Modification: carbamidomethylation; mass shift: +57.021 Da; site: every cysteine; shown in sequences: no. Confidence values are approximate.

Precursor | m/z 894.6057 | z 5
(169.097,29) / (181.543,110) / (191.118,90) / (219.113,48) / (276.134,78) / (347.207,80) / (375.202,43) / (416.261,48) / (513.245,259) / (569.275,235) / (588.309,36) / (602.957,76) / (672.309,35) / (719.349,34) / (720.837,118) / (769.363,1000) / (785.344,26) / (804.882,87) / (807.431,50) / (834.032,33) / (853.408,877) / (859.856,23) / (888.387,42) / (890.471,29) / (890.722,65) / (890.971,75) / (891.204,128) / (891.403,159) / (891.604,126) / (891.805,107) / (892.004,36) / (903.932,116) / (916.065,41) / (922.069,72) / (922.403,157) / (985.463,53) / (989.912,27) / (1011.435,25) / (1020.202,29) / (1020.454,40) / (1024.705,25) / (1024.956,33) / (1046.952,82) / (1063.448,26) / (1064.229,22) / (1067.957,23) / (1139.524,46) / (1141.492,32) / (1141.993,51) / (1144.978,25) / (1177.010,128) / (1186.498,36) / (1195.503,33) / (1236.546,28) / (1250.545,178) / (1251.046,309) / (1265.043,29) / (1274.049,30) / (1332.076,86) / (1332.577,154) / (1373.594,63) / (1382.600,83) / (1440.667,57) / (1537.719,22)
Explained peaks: int(AP) (169.097); a2 (191.118); b2 (219.113); b3 (276.134); a4 (347.207); b4 (375.202); y3 (416.261); y14+++ (513.245); y16+++ (569.275); y5 (588.309); y17+++ (602.957); y12++ (672.309); y6 (719.349); y13++ (720.837); y14++ (769.363); y15++ (804.882); b22+++ (834.032); y16++ (853.408); b23+++ (888.387); parent-NH3^5 (891.204); parent-NH3^5 iso1 (891.403); parent-NH3^5 iso2 (891.604); parent-NH3^5 iso3 (891.805); y17++ (903.932); b24+++ (922.069); b24+++ iso1 (922.403); b10 (1011.435); b19++ (1046.952); y10 (1139.524); b21++ (1177.010); b22++ (1250.545); b22++ iso1 (1251.046); b23++ (1332.076); b23++ iso1 (1332.577); b24-H2O++ (1373.594); b24++ (1382.600); y13 (1440.667); y14 (1537.719)
Proposed peptide: AFGVTDEGFSVCCHIHGFAPYFYTPAPPGFGPEHMGDLQR
Est. probability: 0.90
Modifications: only the fixed ones; Formula: C204H282N52O57S3; Calculated mass: 4467.9929 Da; Error: -0.2 ppm; Bonds covered: 17 of 39; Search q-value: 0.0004; Organism: Homo sapiens; Measured neutral mass: 4467.992 Da; Order not shown by the fragments: A1-F2, T5-S10, V11-A19, P20-Y21, G29-F30, G31-H34, G36-D37, L38-R40

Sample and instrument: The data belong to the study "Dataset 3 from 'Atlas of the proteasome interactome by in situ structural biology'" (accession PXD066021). The sample derives from Homo sapiens. Digestion of the proteins employed trypsin. Instrument | Orbitrap Eclipse.